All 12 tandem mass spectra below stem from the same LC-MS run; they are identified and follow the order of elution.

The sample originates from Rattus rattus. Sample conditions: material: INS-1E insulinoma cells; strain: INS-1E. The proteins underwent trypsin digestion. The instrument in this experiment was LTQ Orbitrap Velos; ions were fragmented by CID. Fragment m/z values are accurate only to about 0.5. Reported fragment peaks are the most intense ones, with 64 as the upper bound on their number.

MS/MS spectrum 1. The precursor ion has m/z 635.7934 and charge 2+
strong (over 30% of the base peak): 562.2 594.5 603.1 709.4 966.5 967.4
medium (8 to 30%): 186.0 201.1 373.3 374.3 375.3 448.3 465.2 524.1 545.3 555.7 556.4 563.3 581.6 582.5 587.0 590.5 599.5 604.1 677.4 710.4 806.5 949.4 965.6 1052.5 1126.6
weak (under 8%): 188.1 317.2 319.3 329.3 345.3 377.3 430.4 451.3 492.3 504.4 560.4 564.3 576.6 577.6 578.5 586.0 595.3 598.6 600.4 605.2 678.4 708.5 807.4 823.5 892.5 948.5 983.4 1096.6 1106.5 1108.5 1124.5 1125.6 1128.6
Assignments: 448.3 [y3], 562.2 [y4], 677.4 [y5], 806.5 [y6], 465.2 [b1], 594.5 [b2], 709.4 [b3], 823.5 [b4], 983.4 [b5], 1096.6 [b6], 430.4 [y3-H2O], 545.3 [y4-NH3], 966.5 [b5-NH3], 563.3 [y4 isotope], 678.4 [y5 isotope], 710.4 [b3 isotope], 807.4 [y6 isotope], 967.4 [b5-NH3 isotope]
Best candidate: (+304.21)-C(+57.02)EDNC(+57.02)IR [confident, 99%]

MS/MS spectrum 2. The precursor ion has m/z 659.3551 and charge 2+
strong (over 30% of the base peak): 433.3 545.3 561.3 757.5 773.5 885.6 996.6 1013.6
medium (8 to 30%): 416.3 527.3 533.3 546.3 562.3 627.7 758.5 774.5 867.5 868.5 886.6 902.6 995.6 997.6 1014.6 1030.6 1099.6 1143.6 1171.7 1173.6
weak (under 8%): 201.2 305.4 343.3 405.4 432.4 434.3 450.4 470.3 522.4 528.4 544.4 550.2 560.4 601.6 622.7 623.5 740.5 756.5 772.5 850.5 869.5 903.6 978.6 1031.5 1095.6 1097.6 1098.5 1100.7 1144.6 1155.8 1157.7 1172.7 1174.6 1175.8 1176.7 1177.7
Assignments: 416.3 [y3], 545.3 [y4], 757.5 [y6], 885.6 [y7], 433.3 [b1], 561.3 [b2], 773.5 [b4], 902.6 [b5], 1030.6 [b6], 1143.6 [b7], 740.5 [y6-NH3], 867.5 [y7-H2O], 868.5 [y7-NH3], 544.4 [b2-NH3], 756.5 [b4-NH3], 1013.6 [b6-NH3], 405.4 [a1], 533.3 [a2], 434.3 [b1 isotope], 546.3 [y4 isotope], 562.3 [b2 isotope], 758.5 [y6 isotope], 774.5 [b4 isotope], 869.5 [y7-NH3 isotope], 886.6 [y7 isotope], 903.6 [b5 isotope], 1014.6 [b6-NH3 isotope], 1031.5 [b6 isotope], 1144.6 [b7 isotope]
Best candidate: (+304.21)-QQPDEQLR [confident, 99%]

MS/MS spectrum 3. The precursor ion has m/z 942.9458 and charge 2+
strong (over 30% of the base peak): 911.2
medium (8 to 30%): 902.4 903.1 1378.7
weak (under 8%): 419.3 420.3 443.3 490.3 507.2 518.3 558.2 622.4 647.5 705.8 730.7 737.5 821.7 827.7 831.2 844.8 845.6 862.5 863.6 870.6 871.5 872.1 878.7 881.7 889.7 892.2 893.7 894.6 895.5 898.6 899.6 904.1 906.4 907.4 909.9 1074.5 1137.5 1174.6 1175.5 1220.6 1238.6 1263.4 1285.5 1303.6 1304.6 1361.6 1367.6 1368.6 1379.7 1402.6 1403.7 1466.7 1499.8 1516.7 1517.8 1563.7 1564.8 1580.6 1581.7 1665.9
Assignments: 507.2 [y4], 622.4 [y5], 895.5 [y7], 1238.6 [y10], 1367.6 [y11], 419.3 [b1], 518.3 [b2], 647.5 [b3], 862.5 [b5], 1378.7 [b9], 420.3 [b1 isotope], 863.6 [b5 isotope], 1368.6 [y11 isotope], 1379.7 [b9 isotope]
Best candidate: (+304.21)-NVETNQC(+57.02)LDNM(+15.99)AR [confident, 99%]

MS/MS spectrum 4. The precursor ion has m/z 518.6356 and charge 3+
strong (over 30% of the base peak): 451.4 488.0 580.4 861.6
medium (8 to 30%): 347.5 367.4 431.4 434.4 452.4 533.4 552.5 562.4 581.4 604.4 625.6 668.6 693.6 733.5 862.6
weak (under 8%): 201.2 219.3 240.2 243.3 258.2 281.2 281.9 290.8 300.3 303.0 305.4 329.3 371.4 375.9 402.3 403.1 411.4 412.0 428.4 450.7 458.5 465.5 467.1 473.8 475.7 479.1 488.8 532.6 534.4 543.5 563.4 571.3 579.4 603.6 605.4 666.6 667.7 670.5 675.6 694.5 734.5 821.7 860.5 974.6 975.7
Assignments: 451.4 [y1], 580.4 [y2], 290.8 [y2++], 693.6 [y3], 347.5 [y3++], 821.7 [y4], 411.4 [y4++], 533.4 [b2], 604.4 [b3], 733.5 [b4], 367.4 [b4++], 861.6 [b5], 431.4 [b5++], 974.6 [b6], 488.0 [b6++], 552.5 [b7++], 562.4 [y2-H2O], 675.6 [y3-H2O], 434.4 [b1 or y1-NH3], 452.4 [y1 isotope], 534.4 [b2 isotope], 563.4 [y2-H2O isotope], 581.4 [y2 isotope], 605.4 [b3 isotope], 694.5 [y3 isotope], 734.5 [b4 isotope], 862.6 [b5 isotope], 975.7 [b6 isotope]
Best candidate: (+304.21)-EVAEQLEK(+304.21) [confident, 99%]

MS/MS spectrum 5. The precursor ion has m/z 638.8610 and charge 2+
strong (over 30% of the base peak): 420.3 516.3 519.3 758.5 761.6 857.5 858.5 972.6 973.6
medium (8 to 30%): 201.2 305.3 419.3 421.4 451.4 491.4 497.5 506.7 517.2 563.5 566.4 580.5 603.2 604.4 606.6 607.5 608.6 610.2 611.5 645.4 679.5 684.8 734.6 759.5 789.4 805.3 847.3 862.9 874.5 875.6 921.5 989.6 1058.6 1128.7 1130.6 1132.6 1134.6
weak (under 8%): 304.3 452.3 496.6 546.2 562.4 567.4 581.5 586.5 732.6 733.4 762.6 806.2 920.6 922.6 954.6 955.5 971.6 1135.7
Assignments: 516.3 [y5], 645.4 [y6], 758.5 [y7], 857.5 [y8], 420.3 [b1], 519.3 [b2], 761.6 [b4], 989.6 [b7], 971.6 [b7-H2O], 972.6 [b7-NH3], 491.4 [a2], 421.4 [b1 isotope], 517.2 [y5 isotope], 759.5 [y7 isotope], 762.6 [b4 isotope], 858.5 [y8 isotope], 973.6 [b7-NH3 isotope]
Best candidate: (+304.21)-DVLEGGNLR [confident, 99%]

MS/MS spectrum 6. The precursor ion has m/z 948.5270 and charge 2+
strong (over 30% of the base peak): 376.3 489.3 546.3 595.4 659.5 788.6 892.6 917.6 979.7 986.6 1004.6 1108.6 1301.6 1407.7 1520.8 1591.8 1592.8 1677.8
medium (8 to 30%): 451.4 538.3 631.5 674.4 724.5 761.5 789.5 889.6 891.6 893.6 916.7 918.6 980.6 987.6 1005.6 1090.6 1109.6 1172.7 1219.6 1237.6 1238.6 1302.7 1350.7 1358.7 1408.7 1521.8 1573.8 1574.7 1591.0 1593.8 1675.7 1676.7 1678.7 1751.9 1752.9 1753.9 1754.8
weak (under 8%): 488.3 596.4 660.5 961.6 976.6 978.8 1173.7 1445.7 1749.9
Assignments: 451.4 [y1], 538.3 [y2], 595.4 [y3], 724.5 [y4], 892.6 [y6], 979.7 [y7], 1108.6 [y8], 1237.6 [y9], 1350.7 [y10], 1407.7 [y11], 1520.8 [y12], 376.3 [b1], 489.3 [b2], 546.3 [b3], 659.5 [b4], 788.6 [b5], 917.6 [b6], 1004.6 [b7], 1172.7 [b9], 1301.6 [b10], 1358.7 [b11], 1445.7 [b12], 961.6 [y7-H2O], 1090.6 [y8-H2O], 1219.6 [y9-H2O], 986.6 [b7-H2O], 631.5 [a4], 976.6 [a7], 596.4 [y3 isotope], 660.5 [b4 isotope], 789.5 [b5 isotope], 893.6 [y6 isotope], 918.6 [b6 isotope], 980.6 [y7 isotope], 987.6 [b7-H2O isotope], 1005.6 [b7 isotope], 1109.6 [y8 isotope], 1173.7 [b9 isotope], 1238.6 [y9 isotope], 1302.7 [b10 isotope], 1408.7 [y11 isotope], 1521.8 [y12 isotope]
Best candidate: (+304.21)-ALGLEESPAEGSK(+304.21) [confident, 99%]

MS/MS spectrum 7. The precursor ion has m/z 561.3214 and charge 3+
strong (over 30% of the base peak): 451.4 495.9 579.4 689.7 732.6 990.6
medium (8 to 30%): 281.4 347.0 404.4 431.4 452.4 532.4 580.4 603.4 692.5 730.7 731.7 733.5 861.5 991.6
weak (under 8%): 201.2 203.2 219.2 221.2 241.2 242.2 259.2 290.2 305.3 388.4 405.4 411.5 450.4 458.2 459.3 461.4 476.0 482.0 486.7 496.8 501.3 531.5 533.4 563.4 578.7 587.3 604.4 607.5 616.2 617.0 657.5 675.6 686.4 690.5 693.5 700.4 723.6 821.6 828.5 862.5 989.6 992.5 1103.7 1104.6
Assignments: 451.4 [y1], 579.4 [y2], 290.2 [y2++], 692.5 [y3], 347.0 [y3++], 821.6 [y4], 476.0 [y5++], 404.4 [b1], 461.4 [b2], 532.4 [b3], 603.4 [b4], 732.6 [b5], 861.5 [b6], 431.4 [b6++], 990.6 [b7], 495.9 [b7++], 1103.7 [b8], 405.4 [b1 isotope], 452.4 [y1 isotope], 533.4 [b3 isotope], 580.4 [y2 isotope], 604.4 [b4 isotope], 693.5 [y3 isotope], 733.5 [b5 isotope], 862.5 [b6 isotope], 991.6 [b7 isotope], 1104.6 [b8 isotope]
Best candidate: (+304.21)-VGAAEEELQK(+304.21) [confident, 99%]

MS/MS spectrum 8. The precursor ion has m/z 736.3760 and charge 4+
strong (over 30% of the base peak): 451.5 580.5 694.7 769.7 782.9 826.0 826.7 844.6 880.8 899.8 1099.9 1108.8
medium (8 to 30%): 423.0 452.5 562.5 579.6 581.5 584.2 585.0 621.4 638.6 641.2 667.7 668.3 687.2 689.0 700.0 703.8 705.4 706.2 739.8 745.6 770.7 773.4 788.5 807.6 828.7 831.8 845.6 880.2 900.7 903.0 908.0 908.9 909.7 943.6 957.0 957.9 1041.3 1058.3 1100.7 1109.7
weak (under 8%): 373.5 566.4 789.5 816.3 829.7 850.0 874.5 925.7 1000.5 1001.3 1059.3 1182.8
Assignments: 451.5 [y1], 580.5 [y2], 828.7 [y4], 943.6 [y5], 1099.9 [y16++], 745.6 [b4], 373.5 [b4++], 844.6 [b5], 423.0 [b5++], 641.2 [b9++], 705.4 [b10++], 769.7 [b11++], 826.0 [b12++], 899.8 [b13++], 957.0 [b14++], 1000.5 [b15++], 1058.3 [b16++], 1108.8 [b17++], 562.5 [y2-H2O], 925.7 [y5-H2O], 452.5 [y1 isotope], 581.5 [y2 isotope], 829.7 [y4 isotope], 845.6 [b5 isotope]
Best candidate: (+304.21)-TTTHVPPELEQIM(+15.99)DSDTFEK(+304.21) [confident, 99%]

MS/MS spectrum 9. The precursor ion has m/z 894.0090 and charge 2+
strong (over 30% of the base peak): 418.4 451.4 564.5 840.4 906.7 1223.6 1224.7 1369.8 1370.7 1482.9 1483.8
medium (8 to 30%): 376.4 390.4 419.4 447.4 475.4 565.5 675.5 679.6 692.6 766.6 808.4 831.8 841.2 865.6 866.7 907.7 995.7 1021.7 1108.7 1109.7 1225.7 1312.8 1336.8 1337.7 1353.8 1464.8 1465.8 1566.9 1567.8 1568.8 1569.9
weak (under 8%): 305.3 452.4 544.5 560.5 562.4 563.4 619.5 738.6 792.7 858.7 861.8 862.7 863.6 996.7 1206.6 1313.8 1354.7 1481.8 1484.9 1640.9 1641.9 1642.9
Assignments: 451.4 [y1], 564.5 [y2], 679.6 [y3], 792.7 [y4], 906.7 [y5], 1021.7 [y6], 1312.8 [y9], 1369.8 [y10], 418.4 [b1], 475.4 [b2], 562.4 [b3], 619.5 [b4], 766.6 [b5], 995.7 [b7], 1108.7 [b8], 1223.6 [b9], 1336.8 [b10], 544.5 [b3-H2O], 1206.6 [b9-NH3], 390.4 [a1], 447.4 [a2], 738.6 [a5], 419.4 [b1 isotope], 452.4 [y1 isotope], 565.5 [y2 isotope], 907.7 [y5 isotope], 996.7 [b7 isotope], 1109.7 [b8 isotope], 1224.7 [b9 isotope], 1313.8 [y9 isotope], 1337.7 [b10 isotope], 1370.7 [y10 isotope]
Best candidate: (+304.21)-IGSGFDNIDIK(+304.21) [confident, 99%]

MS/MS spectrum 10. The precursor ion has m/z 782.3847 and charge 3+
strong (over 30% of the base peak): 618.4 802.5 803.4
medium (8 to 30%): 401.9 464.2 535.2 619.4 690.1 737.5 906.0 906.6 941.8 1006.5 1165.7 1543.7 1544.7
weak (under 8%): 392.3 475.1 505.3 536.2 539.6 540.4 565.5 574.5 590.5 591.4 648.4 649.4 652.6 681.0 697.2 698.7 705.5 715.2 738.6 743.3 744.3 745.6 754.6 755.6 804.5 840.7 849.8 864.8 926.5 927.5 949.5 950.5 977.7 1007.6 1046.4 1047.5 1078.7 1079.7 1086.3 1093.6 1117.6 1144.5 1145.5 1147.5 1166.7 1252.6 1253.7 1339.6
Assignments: 464.2 [y3], 535.2 [y4], 648.4 [y5], 705.5 [y6], 802.5 [y7], 401.9 [y7++], 949.5 [y8], 1006.5 [y9], 1093.6 [y10], 392.3 [b1], 505.3 [b2], 618.4 [b3], 1078.7 [b7], 1165.7 [b8], 1252.6 [b9], 1339.6 [b10], 1543.7 [b12], 906.0 [b15++], 941.8 [b16++], 1147.5 [b8-H2O], 690.1 [b11-H2O++], 590.5 [a3], 737.5 [a4], 536.2 [y4 isotope], 619.4 [b3 isotope], 649.4 [y5 isotope], 803.4 [y7 isotope], 950.5 [y8 isotope], 1007.6 [y9 isotope], 1079.7 [b7 isotope], 1166.7 [b8 isotope], 1253.7 [b9 isotope], 1544.7 [b12 isotope]
Best candidate: (+304.21)-SLLFPDTSSSGM(+15.99)PGLAC(+57.02)ER [confident, 99%]

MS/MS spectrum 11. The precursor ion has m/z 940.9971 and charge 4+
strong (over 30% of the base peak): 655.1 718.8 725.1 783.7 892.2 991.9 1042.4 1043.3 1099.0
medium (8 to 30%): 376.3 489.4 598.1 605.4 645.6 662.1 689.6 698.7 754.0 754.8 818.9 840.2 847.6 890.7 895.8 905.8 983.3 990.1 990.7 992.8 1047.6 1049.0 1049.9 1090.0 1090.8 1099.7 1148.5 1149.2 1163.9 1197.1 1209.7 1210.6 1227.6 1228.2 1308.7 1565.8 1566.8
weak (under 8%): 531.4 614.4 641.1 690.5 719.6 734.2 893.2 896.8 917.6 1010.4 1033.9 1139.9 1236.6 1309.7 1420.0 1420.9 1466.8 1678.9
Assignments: 614.4 [y2], 598.1 [y7++], 662.1 [y8++], 718.8 [y9++], 754.0 [y10++], 892.2 [y12++], 991.9 [y14++], 1042.4 [y15++], 1099.0 [y16++], 1148.5 [y17++], 1227.6 [y19++], 376.3 [b1], 489.4 [b2], 847.6 [b5], 1209.7 [b8], 605.4 [b8++], 1308.7 [b9], 655.1 [b9++], 1466.8 [b11], 1565.8 [b12], 1678.9 [b13], 840.2 [b13++], 890.7 [b14++], 990.1 [b16++], 1163.9 [b19++], 1420.0 [b23++], 917.6 [b6-NH3], 783.7 [b12++ or y18-H2O+++], 1210.6 [b8 isotope], 1309.7 [b9 isotope], 1566.8 [b12 isotope]
Best candidate: (+304.21)-ALTQESC(+57.02)DVSAVLTQAM(+15.99)EALQDRPVLYK(+304.21) [confident, 99%]

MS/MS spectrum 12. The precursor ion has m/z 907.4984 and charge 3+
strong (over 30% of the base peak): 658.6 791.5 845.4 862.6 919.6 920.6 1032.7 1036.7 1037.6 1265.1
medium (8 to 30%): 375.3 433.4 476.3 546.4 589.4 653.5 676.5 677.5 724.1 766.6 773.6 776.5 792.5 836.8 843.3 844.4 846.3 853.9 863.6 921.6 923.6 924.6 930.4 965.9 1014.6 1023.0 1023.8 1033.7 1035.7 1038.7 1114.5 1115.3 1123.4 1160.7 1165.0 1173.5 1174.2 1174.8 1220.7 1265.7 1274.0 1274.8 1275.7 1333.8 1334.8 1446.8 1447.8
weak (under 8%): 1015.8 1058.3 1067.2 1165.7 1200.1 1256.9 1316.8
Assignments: 375.3 [y3], 476.3 [y4], 589.4 [y5], 676.5 [y6], 791.5 [y7], 862.6 [y8], 919.6 [y9], 1032.7 [y10], 1160.7 [y11], 1274.8 [y12], 843.3 [y16++], 433.4 [b1], 546.4 [b2], 776.5 [b4], 923.6 [b5], 1036.7 [b6], 1220.7 [b8], 1333.8 [b9], 1446.8 [b10], 845.4 [b12++], 930.4 [b14++], 965.9 [b15++], 1123.4 [b18++], 1274.0 [b21++], 773.6 [y7-H2O], 1316.8 [b9-NH3], 1165.0 [b19-H2O++], 1265.1 [b21-H2O++], 677.5 [y6 isotope], 792.5 [y7 isotope], 863.6 [y8 isotope], 920.6 [y9 isotope], 924.6 [b5 isotope], 1033.7 [y10 isotope], 1275.7 [y12 isotope], 1334.8 [b9 isotope], 1447.8 [b10 isotope]
Best candidate: (+304.21)-QLTEM(+15.99)LPSILNQLGADSLTSLR [confident, 99%]